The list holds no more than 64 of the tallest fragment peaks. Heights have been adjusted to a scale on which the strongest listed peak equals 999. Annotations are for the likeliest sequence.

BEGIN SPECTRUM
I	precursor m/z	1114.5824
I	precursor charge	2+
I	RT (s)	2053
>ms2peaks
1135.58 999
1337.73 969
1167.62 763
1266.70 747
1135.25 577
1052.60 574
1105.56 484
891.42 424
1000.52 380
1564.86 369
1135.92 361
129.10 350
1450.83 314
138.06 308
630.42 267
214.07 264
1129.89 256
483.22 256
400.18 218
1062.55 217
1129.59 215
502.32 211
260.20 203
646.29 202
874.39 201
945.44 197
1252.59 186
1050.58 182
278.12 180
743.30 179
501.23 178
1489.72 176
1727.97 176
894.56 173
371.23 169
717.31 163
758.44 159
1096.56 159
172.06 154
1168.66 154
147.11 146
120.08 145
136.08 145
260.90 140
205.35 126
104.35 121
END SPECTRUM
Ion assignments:
m/z 147.11: y1 +K
m/z 260.20: y2 +I
m/z 502.32: y4 +LE
m/z 630.42: y5 +K
m/z 1052.60: y9
m/z 1167.62: y10 +D
m/z 1266.70: y11 +V
m/z 1337.73: y12 +A
m/z 1450.83: y13 +L
m/z 1564.86: y14 +N
m/z 1000.52: y18++
m/z 400.18: b4
m/z 501.23: b5 +T
m/z 891.42: b8 +YNL
m/z 129.10: y1-H2O
m/z 371.23: y3-H2O
m/z 483.22: b5-H2O
m/z 646.29: b6-H2O
m/z 874.39: b8-NH3
m/z 945.44: b9-NH3
m/z 1105.56: precursor-H2O++
m/z 136.08: immonium Y
Best candidate: DINGTYNLAVDGTTYKLEIK
Certainty: firm
Mods: none
Elemental formula: C99H158N24O34
Intensity explained: 57%
Source protein: Amidohydrolase (Celly_0272, F0RH69)
Taxon: Cellulophaga lytica
Observed mass: 2227.150 Da
Residues whose order the peaks leave open: D1-I2, N3-G4, G12-Y15, L17-E18

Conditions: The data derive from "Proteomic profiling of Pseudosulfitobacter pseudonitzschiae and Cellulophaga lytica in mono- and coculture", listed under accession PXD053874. The study's record names Cellulophaga lytica and Pseudosulfitobacter pseudonitzschiae. Sample conditions: material: cells from agar colonies; medium: RMAR agar (1.2% agar). Proteolysis was carried out with trypsin. For these measurements the instrument was Orbitrap Exploris 480 and fragmentation was done by HCD.